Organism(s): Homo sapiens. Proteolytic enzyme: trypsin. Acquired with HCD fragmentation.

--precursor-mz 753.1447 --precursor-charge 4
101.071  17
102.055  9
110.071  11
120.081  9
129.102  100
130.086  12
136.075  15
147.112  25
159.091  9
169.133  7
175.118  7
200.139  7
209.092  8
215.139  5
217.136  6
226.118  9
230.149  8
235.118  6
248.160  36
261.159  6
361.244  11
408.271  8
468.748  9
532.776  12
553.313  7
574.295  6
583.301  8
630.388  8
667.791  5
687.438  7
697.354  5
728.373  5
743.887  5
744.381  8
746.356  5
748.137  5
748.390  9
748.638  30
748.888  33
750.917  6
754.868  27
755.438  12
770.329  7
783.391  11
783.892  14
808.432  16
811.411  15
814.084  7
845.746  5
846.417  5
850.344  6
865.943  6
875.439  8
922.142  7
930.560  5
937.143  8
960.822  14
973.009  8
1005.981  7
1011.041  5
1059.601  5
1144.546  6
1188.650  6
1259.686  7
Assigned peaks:
147.112	y1
248.160	y2
361.244	y3
687.438	y6
408.271	y7++
930.560	y8
1059.601	y9
1188.650	y10
1259.686	y11
750.917	y13++
865.943	y15++
973.009	y17++
937.143	y24+++
960.822	y25+++
200.139	b2
808.432	b7
468.748	b8++
532.776	b9++
583.301	b10++
697.354	b12++
754.868	b13++
811.411	b14++
875.439	b15++
845.746	b22+++
129.102	y1-H2O
130.086	y1-NH3
230.149	y2-H2O
574.295	b10-H2O++
746.356	b13-NH3++
748.390	p-H2O++++
748.638	p-NH3++++
215.139	int. TL
101.071	imm. Q
102.055	imm. E
110.071	imm. H
748.888	p-NH3++++ M+1
Proposed sequence: KALQETHQQTLDDLQAEEDKVNILTK as its M+1 isotope - 0.90
PTMs: none
Molecular formula: C128H214N36O47
Calculated monoisotopic mass: 3007.5462 Da
Explained intensity: 70%
Protein: Myosin-8 (MYH8, P13535)
Taxon: Homo sapiens
Precursor neutral mass: 3008.550 Da (M+1 peak)
Order not fixed by the main ion series: L3-H7, V21-N22